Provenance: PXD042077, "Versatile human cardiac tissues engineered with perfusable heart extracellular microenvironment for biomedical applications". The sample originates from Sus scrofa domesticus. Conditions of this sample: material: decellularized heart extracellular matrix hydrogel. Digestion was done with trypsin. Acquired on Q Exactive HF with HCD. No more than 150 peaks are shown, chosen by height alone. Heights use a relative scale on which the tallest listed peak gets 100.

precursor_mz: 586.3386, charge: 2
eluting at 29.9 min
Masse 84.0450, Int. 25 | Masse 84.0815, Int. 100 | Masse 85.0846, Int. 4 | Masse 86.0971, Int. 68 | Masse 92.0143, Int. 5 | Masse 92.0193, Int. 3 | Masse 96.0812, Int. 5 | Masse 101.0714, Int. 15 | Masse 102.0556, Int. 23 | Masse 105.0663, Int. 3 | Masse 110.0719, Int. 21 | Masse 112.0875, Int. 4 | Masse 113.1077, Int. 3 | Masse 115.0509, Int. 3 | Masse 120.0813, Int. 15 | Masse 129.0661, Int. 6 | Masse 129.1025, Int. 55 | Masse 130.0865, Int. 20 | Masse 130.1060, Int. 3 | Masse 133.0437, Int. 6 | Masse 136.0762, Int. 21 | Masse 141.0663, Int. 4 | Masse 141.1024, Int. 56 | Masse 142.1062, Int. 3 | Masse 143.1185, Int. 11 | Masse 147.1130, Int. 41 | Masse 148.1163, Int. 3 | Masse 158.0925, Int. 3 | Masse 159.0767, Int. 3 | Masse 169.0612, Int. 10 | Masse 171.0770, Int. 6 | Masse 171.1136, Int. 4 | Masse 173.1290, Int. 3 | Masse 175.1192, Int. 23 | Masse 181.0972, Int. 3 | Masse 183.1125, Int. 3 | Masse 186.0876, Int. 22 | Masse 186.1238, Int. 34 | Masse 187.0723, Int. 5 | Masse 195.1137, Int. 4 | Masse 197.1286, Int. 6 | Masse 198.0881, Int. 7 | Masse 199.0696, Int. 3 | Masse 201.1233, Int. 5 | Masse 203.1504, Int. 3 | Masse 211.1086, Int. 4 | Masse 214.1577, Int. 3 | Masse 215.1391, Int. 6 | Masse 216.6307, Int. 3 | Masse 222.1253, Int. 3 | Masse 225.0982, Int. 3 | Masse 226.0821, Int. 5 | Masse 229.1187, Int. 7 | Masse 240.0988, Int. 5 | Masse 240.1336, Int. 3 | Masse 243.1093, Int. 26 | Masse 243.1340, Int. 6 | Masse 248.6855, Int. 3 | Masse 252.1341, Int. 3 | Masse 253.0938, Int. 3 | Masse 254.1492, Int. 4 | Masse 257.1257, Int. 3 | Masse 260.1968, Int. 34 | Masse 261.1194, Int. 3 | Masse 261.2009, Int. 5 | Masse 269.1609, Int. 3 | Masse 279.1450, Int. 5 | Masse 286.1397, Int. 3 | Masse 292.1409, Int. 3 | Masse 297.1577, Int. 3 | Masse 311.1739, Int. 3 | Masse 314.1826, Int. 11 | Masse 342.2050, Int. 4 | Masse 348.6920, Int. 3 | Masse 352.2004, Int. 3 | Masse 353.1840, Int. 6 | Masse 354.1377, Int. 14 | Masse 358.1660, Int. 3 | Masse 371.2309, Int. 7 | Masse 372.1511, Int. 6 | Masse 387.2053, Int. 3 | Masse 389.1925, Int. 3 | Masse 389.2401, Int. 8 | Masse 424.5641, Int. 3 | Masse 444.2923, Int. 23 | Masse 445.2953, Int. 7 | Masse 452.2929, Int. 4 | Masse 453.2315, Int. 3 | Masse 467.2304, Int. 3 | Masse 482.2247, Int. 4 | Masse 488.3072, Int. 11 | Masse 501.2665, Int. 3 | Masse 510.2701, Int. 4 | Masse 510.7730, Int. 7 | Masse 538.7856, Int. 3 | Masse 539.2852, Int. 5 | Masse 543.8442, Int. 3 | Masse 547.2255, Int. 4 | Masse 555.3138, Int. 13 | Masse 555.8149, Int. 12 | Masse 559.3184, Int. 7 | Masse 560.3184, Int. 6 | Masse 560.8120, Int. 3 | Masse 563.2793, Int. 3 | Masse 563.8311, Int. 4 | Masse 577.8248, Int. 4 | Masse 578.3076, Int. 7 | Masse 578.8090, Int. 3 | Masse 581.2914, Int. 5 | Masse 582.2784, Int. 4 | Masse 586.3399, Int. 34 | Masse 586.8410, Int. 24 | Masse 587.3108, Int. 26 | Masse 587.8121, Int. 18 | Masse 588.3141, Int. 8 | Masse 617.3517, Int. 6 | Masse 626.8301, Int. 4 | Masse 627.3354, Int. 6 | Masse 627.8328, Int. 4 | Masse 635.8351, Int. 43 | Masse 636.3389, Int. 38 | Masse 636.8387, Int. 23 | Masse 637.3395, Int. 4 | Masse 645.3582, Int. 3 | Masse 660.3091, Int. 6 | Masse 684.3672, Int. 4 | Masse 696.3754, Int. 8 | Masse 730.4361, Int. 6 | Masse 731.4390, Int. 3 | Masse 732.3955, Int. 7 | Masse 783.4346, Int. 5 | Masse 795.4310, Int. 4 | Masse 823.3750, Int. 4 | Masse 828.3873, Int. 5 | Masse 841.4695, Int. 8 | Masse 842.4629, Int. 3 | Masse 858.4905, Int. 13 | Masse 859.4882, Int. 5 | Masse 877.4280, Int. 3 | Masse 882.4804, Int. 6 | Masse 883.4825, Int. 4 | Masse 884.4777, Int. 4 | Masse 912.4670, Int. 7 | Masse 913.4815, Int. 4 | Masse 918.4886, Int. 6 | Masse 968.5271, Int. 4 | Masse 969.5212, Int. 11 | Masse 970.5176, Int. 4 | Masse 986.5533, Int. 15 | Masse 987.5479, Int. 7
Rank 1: [Carbamidomethyl]-KQQLEVELK
P(correct): 55%
Close rivals: K[Carbamidomethyl]QQLEVELK, probability 30%
The site of the modification is ambiguous.
Measured neutral mass: 1170.663 Da
Interpreted peaks, assuming the first: 147.1130 = y1 +K | 260.1968 = y2 +L | 389.2401 = y3 +E | 488.3072 = y4 +V | 617.3517 = y5 +E | 730.4361 = y6 +L | 858.4905 = y7 +Q | 986.5533 = y8 +Q | 186.1238 = b1 +[Carbamidomethyl]-K | 314.1826 = b2 +Q | 684.3672 = b5 +QLE | 783.4346 = b6 +V | 129.1025 = y1-18 | 130.0865 = y1-17 | 371.2309 = y3-18 | 841.4695 = y7-17 | 969.5212 = y8-17 | 297.1577 = b2-17 | 269.1609 = b4-18(2+) | 577.8248 = p-17(2+) | 586.3399 = p(2+) | 342.2050 = internal-LEV | 84.0450 = E-18 immonium | 84.0815 = K-17 immonium | 86.0971 = L/I immonium | 101.0714 = Q immonium | 102.0556 = E immonium | 85.0846 = K-17 immonium+i | 130.1060 = y1-18+i | 148.1163 = y1+i | 261.2009 = y2+i | 586.8410 = p(2+)+i | 731.4390 = y6+i | 859.4882 = y7+i | 970.5176 = y8-17+i | 987.5479 = y8+i